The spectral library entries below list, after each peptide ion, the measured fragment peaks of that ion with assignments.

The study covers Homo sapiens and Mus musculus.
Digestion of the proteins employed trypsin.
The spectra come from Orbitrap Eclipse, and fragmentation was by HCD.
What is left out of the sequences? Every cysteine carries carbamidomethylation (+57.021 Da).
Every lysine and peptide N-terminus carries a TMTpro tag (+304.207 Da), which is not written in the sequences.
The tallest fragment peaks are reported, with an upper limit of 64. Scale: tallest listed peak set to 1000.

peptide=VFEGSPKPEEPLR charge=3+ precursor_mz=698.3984
1784.948 / 145
1782.950 / 179
1780.945 / 130
1778.943 / 183
1776.939 / 164
1772.917 / 329
1770.918 / 367
1689.911 / 222 [y12]
1542.844 / 91 [y11]
1528.779 / 95
1413.802 / 155 [y10]
1269.745 / 176 [y8]
1240.669 / 323
1239.661 / 280
1238.660 / 271
1234.651 / 832
1233.650 / 99
1217.630 / 123
1155.639 / 103
1091.578 / 172
969.543 / 119
966.534 / 194
945.472 / 204
944.470 / 95
902.549 / 255
901.547 / 117
885.505 / 111 [int PKPEE]
875.503 / 119
845.459 / 142 [y12++]
824.447 / 184 [b5]
816.429 / 177
815.426 / 126
789.465 / 106
740.393 / 426 [y6]
727.431 / 122
689.392 / 166
677.404 / 139 [b7++]
668.357 / 225
652.392 / 104
595.846 / 202
595.345 / 106
580.363 / 118
551.352 / 123 [b2]
521.289 / 232
514.299 / 245 [y4]
451.320 / 474
442.273 / 120
418.298 / 199
404.282 / 307 [b1]
392.246 / 193
390.303 / 96
388.288 / 186
385.256 / 544 [y3]
376.288 / 159 [a1]
368.229 / 138 [y3-NH3]
323.225 / 286
305.214 / 590 [cleaved tag]
233.180 / 337
232.176 / 114
230.170 / 390
181.476 / 1000
175.119 / 526 [y1]
158.092 / 97 [y1-NH3]
120.080 / 100 [imm. F]
Confidence: near certain, 99%